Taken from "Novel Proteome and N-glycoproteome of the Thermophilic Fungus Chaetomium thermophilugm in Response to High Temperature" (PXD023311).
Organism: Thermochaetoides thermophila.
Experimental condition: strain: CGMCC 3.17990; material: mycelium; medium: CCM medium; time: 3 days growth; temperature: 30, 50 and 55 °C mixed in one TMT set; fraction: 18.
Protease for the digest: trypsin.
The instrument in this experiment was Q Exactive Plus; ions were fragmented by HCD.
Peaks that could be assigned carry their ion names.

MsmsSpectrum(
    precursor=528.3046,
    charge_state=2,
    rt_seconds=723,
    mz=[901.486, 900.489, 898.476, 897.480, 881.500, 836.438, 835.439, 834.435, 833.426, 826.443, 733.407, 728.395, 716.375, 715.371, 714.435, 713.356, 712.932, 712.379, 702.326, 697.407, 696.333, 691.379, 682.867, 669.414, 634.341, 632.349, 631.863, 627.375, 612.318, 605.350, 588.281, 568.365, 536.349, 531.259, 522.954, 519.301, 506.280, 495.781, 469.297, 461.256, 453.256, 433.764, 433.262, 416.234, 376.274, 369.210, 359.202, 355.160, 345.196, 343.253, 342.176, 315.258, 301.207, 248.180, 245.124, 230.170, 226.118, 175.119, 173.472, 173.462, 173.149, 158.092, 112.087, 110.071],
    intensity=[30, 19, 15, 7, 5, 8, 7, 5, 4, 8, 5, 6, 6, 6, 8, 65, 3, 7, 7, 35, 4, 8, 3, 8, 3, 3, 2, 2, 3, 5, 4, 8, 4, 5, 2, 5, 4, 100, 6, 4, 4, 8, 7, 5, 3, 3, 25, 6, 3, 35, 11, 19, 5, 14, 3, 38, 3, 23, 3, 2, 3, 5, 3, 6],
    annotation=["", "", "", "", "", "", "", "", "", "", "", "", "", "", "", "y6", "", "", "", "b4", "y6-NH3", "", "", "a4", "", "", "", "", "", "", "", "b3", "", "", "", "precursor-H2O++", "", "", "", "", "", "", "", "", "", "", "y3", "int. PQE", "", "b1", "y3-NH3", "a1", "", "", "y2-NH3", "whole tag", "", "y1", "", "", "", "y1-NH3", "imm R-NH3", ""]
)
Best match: (+229.16)-LPQEPSR
Posterior probability: 0.80
Neutral mass: 1054.595 Da